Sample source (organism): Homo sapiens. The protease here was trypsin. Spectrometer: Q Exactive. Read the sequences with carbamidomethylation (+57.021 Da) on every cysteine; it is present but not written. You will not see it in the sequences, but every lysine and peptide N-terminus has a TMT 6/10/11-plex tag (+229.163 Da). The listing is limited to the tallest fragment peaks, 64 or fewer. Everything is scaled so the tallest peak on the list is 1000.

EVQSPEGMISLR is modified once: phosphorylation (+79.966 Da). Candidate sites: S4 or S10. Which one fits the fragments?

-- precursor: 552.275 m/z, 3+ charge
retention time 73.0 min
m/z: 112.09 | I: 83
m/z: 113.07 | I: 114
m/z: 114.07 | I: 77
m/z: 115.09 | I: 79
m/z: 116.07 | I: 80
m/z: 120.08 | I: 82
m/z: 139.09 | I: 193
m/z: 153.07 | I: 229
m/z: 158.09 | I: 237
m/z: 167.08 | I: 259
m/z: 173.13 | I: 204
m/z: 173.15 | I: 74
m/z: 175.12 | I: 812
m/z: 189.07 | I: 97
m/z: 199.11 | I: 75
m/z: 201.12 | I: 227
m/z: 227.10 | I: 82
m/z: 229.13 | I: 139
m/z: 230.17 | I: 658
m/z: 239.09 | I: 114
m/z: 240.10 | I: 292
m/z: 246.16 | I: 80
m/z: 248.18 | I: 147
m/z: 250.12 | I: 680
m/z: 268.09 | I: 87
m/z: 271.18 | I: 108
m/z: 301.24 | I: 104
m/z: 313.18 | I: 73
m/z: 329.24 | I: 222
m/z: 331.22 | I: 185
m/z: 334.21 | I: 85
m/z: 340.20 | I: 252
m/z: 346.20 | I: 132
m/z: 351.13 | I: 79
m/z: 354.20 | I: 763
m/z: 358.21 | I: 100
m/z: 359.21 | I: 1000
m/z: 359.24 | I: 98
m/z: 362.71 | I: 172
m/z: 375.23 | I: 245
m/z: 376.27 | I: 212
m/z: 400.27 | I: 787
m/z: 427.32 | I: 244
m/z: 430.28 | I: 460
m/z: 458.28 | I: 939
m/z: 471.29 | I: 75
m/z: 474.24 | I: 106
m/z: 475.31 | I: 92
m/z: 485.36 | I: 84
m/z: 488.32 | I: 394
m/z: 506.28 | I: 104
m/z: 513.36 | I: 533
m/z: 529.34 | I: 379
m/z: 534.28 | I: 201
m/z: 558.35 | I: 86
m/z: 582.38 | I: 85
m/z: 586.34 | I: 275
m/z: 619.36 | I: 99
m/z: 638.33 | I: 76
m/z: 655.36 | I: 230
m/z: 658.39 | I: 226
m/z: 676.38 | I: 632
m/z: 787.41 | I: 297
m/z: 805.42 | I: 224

The peptide is EVQS[+79.9663]PEGMISLR, with the modification on S4. Take y3 at 375.23, y4 at 488.32 and y6 at 676.38: this evidence fits S4 and not S10.

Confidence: 0.99
Fragment annotation: imm. R-NH3 (112.09), y1-NH3 (158.09), internal IS-CO (173.13), y1 (175.12), internal GM (189.07), internal PE-CO (199.11), internal IS (201.12), internal PE (227.10), intact tag (230.17), y2-NH3 (271.18), a1 (331.22), y3-NH3 (358.21), b1 (359.21), y3 (375.23), b2 (458.28), y4-NH3 (471.29), y4 (488.32), a3 (558.35), b3 (586.34), y5 (619.36), b4-H3PO4 (655.36), y6 (676.38), y7-H2O (787.41), y7 (805.42)